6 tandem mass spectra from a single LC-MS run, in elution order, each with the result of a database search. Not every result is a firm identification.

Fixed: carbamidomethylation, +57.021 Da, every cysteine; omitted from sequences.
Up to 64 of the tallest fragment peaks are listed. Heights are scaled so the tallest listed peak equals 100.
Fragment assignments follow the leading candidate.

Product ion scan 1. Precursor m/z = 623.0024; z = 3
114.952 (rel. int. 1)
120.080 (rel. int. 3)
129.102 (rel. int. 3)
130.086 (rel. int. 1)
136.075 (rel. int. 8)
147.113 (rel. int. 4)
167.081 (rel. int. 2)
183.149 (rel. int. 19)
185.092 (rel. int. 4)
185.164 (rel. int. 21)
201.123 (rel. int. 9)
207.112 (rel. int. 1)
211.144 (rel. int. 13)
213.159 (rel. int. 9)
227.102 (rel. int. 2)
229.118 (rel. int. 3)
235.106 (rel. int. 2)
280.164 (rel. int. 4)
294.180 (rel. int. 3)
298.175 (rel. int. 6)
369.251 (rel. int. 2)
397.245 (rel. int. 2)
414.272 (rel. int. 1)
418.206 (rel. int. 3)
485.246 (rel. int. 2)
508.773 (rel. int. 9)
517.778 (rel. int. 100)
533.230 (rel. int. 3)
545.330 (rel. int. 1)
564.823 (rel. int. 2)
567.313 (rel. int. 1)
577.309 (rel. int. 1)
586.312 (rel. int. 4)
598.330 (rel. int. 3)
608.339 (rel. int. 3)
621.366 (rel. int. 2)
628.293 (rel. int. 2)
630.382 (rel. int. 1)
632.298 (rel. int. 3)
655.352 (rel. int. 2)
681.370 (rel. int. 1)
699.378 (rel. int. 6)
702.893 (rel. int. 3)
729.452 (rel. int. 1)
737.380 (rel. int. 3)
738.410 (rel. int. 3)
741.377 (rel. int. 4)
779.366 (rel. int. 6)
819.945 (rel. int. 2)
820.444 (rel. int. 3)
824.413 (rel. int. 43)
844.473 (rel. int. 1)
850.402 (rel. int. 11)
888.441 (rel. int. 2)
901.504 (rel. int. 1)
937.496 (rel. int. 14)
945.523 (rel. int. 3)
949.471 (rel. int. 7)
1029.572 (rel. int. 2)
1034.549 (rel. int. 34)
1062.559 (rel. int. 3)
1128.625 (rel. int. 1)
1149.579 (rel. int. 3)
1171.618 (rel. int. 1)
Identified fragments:
y1 +K: 147.113
y5: 545.330
y8 +NNK: 901.504
y9 +Q: 1029.572
y10 +V: 1128.625
y10(2+): 564.823
y11(2+) +L: 621.366
y12(2+) +Y: 702.893
y13(2+) +A: 738.410
y14(2+) +Y: 819.945
b2 +DL: 229.118
y1-H2O: 129.102
y1-NH3: 130.086
b8-NH3: 949.471
a2: 201.123
imm(Y): 136.075
y14(2+)+i: 820.444
Proposed sequence: DLYAYLVQNNKPTSLK, probable
Stretches of unproven order: D1-L2, N9-K11, P12-L15
Likely interfering peptide: NRVDLTPETDVDAILAK (3+), giving b4 485.246, b5 598.330, y6 630.382, b6 699.378, y7 729.452, y8 844.473, y9 945.523, y11 1171.618

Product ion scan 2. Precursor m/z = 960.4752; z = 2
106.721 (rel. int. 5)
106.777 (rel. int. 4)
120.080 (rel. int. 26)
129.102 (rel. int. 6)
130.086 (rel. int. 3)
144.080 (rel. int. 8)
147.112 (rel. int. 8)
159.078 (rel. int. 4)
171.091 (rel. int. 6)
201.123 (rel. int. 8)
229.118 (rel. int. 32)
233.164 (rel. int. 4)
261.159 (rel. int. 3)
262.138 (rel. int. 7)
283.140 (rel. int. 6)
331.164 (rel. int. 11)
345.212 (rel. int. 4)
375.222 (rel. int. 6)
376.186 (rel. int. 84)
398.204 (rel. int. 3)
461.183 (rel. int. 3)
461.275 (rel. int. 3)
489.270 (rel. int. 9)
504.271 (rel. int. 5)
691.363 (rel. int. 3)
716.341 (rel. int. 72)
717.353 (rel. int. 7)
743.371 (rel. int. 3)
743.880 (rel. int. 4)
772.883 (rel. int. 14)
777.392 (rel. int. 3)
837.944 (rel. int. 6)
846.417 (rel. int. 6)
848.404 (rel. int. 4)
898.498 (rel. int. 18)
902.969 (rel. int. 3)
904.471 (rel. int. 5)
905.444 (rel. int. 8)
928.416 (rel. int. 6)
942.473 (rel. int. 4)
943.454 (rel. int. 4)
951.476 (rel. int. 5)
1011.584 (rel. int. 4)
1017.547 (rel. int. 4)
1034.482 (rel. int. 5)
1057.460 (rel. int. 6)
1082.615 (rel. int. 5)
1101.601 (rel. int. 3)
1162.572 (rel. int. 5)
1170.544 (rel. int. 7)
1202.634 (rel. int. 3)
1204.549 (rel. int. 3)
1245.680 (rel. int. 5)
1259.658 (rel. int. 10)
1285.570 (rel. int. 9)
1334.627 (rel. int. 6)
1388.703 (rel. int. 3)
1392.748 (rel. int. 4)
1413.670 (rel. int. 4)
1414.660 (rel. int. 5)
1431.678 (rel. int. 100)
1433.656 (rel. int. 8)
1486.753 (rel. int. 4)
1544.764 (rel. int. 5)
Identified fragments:
y1 +K: 147.112
y2 +D: 262.138
y3 +L: 375.222
y4 +E: 504.271
y8: 905.444
y9 +E: 1034.482
y10 +K: 1162.572
y12 +GD: 1334.627
y13 +P: 1431.678
y13(2+): 716.341
y14 +I: 1544.764
y14(2+): 772.883
y15(2+) +F: 846.417
y16(2+) +L: 902.969
b2 +DL: 229.118
b3 +F: 376.186
b4 +I: 489.270
y1-H2O: 129.102
y1-NH3: 130.086
y13-H2O: 1413.670
y13-NH3: 1414.660
a2: 201.123
a4: 461.275
prec-H2O(2+): 951.476
int(LF-CO): 233.164
int(LF): 261.159
int(PGDK): 398.204
imm(F): 120.080
Proposed sequence: DLFIPGDKEGMNVELDK, confident
Stretches of unproven order: G6-D7, G10-V13

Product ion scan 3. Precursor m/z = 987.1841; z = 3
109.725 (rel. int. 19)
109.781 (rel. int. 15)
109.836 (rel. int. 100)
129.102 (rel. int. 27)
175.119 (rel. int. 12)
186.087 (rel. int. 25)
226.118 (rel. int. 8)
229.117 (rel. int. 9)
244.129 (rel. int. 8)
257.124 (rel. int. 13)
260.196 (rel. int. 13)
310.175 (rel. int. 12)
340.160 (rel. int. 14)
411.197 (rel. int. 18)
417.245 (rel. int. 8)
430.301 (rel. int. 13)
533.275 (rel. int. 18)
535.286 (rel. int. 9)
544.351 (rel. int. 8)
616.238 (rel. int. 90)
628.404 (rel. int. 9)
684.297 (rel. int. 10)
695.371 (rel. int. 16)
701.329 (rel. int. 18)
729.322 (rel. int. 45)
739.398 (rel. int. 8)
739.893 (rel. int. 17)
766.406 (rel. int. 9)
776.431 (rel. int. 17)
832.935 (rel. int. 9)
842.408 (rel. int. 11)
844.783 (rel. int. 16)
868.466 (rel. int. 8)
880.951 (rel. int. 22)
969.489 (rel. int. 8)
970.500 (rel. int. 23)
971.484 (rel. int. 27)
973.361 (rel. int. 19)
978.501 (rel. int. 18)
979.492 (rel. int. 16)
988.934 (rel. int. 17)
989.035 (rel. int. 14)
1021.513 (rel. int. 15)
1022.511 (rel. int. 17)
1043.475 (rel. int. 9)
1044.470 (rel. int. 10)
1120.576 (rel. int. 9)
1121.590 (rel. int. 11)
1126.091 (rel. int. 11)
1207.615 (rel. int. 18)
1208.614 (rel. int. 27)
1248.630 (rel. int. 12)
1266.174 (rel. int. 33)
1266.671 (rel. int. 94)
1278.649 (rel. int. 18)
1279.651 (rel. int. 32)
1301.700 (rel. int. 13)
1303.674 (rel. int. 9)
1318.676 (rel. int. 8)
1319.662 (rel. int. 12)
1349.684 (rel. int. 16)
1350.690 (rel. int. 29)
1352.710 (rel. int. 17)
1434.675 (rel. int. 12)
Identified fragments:
y5: 533.275
y23(2+): 1266.174
y24(2+) +A: 1301.700
b2 +AN: 186.087
b3 +A: 257.124
b13: 1266.671
y1-H2O: 129.102
b4-H2O: 340.160
b5-H2O: 411.197
Proposed sequence: ANATAPAINVLETEKEYKVELAAPGMTK, possible

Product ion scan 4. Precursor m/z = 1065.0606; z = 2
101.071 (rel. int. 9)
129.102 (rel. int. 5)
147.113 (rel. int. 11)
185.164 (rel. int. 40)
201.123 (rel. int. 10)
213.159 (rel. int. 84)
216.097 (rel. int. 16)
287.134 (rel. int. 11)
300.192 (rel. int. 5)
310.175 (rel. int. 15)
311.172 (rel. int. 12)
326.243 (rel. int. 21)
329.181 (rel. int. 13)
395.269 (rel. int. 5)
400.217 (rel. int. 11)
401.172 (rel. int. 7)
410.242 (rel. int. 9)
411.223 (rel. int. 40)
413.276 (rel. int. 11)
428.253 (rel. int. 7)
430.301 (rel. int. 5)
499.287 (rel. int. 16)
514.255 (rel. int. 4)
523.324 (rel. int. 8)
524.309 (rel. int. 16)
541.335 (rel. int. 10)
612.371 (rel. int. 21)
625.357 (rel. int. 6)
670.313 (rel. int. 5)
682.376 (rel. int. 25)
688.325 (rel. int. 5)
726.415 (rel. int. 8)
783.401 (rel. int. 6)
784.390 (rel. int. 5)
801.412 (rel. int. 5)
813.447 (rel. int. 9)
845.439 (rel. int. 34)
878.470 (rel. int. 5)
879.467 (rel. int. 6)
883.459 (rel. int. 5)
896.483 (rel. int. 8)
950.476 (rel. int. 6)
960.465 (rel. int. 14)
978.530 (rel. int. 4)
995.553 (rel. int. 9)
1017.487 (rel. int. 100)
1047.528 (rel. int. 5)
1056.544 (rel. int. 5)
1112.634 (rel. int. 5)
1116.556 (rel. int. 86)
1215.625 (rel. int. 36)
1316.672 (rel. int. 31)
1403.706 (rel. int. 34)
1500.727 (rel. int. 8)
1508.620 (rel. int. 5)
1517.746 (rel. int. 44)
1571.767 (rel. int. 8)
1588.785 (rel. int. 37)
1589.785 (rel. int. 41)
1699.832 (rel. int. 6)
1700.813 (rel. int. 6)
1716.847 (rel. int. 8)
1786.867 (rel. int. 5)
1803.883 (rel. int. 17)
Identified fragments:
y1 +K: 147.113
y2 +Y: 310.175
y3 +T: 411.223
y4 +I: 524.309
y5 +T: 625.357
y6 +G: 682.376
y7 +Y: 845.439
y8 +D: 960.465
y9 +G: 1017.487
y10 +V: 1116.556
y11 +V: 1215.625
y12 +T: 1316.672
y13 +S: 1403.706
y14 +N: 1517.746
y15 +A: 1588.785
y16 +Q: 1716.847
y17 +S: 1803.883
b2 +IV: 213.159
b3 +I: 326.243
b4 +S: 413.276
b5 +Q: 541.335
b6 +A: 612.371
b7 +N: 726.415
b8 +S: 813.447
b11 +TVV: 1112.634
y1-H2O: 129.102
y14-NH3: 1500.727
y15-NH3: 1571.767
y18-NH3(2+): 950.476
b4-H2O: 395.269
b5-H2O: 523.324
b9-H2O: 896.483
b10-H2O: 995.553
a2: 185.164
prec-NH3(2+): 1056.544
int(IS): 201.123
int(SQ): 216.097
int(SQA): 287.134
int(VIS): 300.192
int(ISQ-H2O): 311.172
int(ISQ): 329.181
int(ISQA): 400.217
int(VISQ): 428.253
imm(Q): 101.071
y15+i: 1589.785
Proposed sequence: IVISQANSTVVGDYGTITYK, confident
Stretches of unproven order: I1-V2

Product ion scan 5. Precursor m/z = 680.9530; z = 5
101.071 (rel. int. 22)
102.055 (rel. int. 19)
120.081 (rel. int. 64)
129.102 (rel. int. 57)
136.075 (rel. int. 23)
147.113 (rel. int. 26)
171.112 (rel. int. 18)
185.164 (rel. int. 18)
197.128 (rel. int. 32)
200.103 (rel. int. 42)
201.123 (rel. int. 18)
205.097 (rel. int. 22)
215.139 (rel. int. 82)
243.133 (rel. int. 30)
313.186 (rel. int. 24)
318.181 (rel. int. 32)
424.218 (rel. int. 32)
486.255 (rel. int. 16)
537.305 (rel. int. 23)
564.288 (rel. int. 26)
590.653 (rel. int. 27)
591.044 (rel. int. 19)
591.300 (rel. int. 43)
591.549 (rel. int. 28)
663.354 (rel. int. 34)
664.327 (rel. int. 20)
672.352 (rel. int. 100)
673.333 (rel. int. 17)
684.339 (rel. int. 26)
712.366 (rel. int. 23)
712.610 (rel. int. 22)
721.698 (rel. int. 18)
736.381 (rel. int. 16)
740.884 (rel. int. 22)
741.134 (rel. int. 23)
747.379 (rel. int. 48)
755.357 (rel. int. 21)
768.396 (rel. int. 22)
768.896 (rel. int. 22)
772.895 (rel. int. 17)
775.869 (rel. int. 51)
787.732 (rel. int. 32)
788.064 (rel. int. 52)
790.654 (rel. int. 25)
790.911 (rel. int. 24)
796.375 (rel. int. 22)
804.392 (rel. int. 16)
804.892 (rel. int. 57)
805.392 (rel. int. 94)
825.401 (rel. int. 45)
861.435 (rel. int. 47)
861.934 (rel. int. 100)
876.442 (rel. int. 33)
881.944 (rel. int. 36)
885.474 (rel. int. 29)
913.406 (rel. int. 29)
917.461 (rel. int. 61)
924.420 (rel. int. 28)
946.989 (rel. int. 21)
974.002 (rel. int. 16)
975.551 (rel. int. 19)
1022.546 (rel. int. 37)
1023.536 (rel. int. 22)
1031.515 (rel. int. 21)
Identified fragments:
y1 +K: 147.113
y8: 913.406
y14(2+): 775.869
y15(2+) +V: 825.401
y16(2+) +I: 881.944
y17(2+) +A: 917.461
y18(2+) +I: 974.002
y19(2+) +D: 1031.515
y20(3+) +T: 721.698
y22(3+) +PT: 787.732
b2 +EL: 243.133
y1-H2O: 129.102
b4-H2O: 424.218
b5-H2O: 537.305
b9-H2O: 1022.546
b9-NH3: 1023.536
a1: 102.055
a2: 215.139
int(LAQ): 313.186
int(LKED): 486.255
imm(Q): 101.071
imm(Y): 136.075
y22(3+)+i: 788.064
Proposed sequence: ELAQILKEDPTTDIAIVGHTDKVGTYEANMK, probable
Stretches of unproven order: E1-L2, A3-D9, P10-T11, G18-V23, G24-M30

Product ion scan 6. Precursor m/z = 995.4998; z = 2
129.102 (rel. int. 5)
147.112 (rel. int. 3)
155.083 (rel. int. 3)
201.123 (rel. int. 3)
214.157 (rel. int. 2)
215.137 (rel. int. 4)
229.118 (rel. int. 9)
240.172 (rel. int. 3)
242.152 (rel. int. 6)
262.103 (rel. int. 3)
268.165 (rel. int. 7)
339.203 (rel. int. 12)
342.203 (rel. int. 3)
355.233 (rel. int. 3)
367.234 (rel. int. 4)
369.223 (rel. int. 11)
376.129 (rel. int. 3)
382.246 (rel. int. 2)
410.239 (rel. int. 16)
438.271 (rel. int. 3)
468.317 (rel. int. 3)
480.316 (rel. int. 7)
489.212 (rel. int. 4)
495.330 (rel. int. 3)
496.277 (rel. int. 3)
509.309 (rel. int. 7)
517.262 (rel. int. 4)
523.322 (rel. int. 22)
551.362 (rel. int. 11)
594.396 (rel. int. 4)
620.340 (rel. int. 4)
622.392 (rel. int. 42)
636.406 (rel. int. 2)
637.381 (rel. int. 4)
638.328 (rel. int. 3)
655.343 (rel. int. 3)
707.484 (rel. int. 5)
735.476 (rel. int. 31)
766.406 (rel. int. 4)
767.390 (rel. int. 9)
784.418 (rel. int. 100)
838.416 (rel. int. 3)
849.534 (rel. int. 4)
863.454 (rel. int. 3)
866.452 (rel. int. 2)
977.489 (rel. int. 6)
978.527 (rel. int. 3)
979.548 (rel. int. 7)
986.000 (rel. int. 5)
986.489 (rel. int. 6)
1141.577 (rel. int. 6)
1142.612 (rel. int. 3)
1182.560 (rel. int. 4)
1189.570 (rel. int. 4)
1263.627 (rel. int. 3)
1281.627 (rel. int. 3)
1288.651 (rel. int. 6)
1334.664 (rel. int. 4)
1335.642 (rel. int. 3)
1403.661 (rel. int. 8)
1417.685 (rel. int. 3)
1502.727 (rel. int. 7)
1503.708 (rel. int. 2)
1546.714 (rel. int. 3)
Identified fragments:
y11: 1189.570
y12 +V: 1288.651
y13 +E: 1417.685
y14 +E: 1546.714
prec-H2O(2+): 986.489
Proposed sequence: AMIKEEVDAEDIADVVSR, possible

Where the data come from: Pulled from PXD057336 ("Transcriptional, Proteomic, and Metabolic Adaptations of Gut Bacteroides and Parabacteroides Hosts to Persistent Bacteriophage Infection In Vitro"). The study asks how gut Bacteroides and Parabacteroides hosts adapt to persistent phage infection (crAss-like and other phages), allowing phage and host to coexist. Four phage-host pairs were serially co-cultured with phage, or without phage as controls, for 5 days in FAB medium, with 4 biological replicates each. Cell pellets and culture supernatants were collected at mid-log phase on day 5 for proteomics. The proteins had been digested by trypsin. Mass spectrometer Orbitrap Exploris 480, fragmentation HCD.